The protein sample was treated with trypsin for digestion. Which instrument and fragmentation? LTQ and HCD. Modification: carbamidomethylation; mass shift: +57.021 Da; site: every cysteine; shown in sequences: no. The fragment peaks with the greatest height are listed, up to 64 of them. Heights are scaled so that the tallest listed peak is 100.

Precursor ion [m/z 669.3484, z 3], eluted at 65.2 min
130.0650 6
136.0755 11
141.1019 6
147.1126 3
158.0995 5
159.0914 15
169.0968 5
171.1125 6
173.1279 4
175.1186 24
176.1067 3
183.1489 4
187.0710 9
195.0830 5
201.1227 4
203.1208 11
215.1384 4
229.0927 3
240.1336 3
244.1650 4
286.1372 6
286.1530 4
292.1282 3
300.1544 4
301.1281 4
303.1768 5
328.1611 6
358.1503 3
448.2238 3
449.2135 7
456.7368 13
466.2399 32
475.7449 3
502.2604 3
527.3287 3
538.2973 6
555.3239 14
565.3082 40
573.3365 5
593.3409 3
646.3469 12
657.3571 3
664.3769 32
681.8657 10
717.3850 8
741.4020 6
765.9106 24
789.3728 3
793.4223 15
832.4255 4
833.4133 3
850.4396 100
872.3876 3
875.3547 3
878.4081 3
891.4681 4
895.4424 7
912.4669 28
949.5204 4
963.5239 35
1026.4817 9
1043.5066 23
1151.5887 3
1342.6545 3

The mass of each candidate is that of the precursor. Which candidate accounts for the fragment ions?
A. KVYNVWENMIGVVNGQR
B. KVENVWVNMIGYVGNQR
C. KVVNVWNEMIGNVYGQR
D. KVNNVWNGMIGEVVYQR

Answer: D
Per candidate, the matched b and y ions number 2 for A, 2 for B, 2 for C and 15 for D.

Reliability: almost certain, 99%
Annotated peaks:
175.12  y1
303.18  y2
466.24  y3
565.31  y4
664.38  y5
793.42  y6
850.44  y7
963.52  y8
1151.59  y10
555.32  b5
741.40  b6
912.47  b8
456.74  b8(2+)
1043.51  b9
1342.65  b12
286.15  y2-NH3
449.21  y3-NH3
832.43  y7-H2O
833.41  y7-NH3
538.30  b5-NH3
895.44  b8-NH3
448.22  b8-NH3(2+)
1026.48  b9-NH3
527.33  a5
171.11  internal IG
187.07  internal GE
229.09  internal NN
286.14  internal GEV
292.13  internal YQ
300.15  internal IGE
301.13  internal WN
328.16  internal VNN
358.15  internal WNG
136.08  Y immonium
159.09  W immonium